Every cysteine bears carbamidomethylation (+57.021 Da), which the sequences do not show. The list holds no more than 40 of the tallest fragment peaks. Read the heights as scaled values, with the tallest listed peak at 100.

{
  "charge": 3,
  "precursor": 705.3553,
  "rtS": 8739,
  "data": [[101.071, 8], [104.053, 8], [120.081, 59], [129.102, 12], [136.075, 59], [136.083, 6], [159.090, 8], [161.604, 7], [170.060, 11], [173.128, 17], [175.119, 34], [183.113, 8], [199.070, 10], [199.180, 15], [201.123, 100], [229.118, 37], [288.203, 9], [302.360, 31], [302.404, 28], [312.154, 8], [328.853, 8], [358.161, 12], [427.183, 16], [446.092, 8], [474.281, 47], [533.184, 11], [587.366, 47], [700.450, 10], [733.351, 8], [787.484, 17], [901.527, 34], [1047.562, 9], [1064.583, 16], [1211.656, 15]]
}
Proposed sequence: DLESIDTEFYNSLIWIR, probability 0.99
Mods: none | Explained intensity: 72% | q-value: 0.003 | Stretches of unproven order: D1-L2, S4-E8
Fragment annotation:
  175.119 y1
  288.203 y2
  474.281 y3
  587.366 y4
  700.450 y5
  787.484 y6
  901.527 y7
  1064.583 y8
  1211.656 y9
  229.118 b2
  358.161 b3
  1047.562 y8-17
  427.183 b4-18
  201.123 a2
  120.081 immonium F
  136.075 immonium Y
  159.090 immonium W

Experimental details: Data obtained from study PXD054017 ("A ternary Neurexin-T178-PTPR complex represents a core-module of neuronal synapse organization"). Species listed for the study: Mus musculus and Rattus norvegicus. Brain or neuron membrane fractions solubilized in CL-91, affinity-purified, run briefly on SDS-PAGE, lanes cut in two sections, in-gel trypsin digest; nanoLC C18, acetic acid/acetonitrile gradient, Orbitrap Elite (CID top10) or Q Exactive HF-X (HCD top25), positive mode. Conditions of this sample: material: brain membrane fraction; treatment: none (input membranes); method: Q Exactive HF-X, HCD top25. The digest was prepared with trypsin. Method used for fragmentation: HCD.